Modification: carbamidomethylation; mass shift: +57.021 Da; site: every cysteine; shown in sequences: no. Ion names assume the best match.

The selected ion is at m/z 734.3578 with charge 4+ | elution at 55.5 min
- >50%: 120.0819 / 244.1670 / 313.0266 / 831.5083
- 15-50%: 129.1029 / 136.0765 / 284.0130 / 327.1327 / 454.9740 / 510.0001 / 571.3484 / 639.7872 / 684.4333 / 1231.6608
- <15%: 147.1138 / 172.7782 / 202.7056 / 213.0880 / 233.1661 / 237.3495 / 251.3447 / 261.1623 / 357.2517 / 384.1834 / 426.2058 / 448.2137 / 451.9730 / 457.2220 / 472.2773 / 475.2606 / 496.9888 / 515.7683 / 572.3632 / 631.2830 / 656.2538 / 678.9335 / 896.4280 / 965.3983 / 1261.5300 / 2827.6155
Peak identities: 147.1138 (y1 +K); 244.1670 (y2 +P); 357.2517 (y3 +I); 472.2773 (y4 +D); 571.3484 (y5 +V); 684.4333 (y6 +I); 831.5083 (y7 +F); 1231.6608 (y11); 457.2220 (b9 2+); 639.7872 (b12 2+ +YSD); 129.1029 (y1-H2O); 1261.5300 (b12-NH3); 213.0880 (DP internal); 233.1661 (LF-CO internal); 261.1623 (LF internal); 327.1327 (PDN internal); 475.2606 (FIVD internal); 656.2538 (PDNVDD internal); 120.0819 (immonium F); 136.0765 (immonium Y)
Top candidate: QGKPQSATDYSDPDNVDDGLFIVDIPK
Reliability: 90%
Alternative assignments: none found
Modifications: none
Formula: C128H196N32O47
Theoretical neutral mass: 2933.3931 Da
Precursor error: +3.1 ppm
Cleavages seen: 10 of 26
Taxon: Homo sapiens
Neutral mass: 2933.402 Da

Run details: Organism: Homo sapiens. Digested with trypsin. Fragmented using HCD.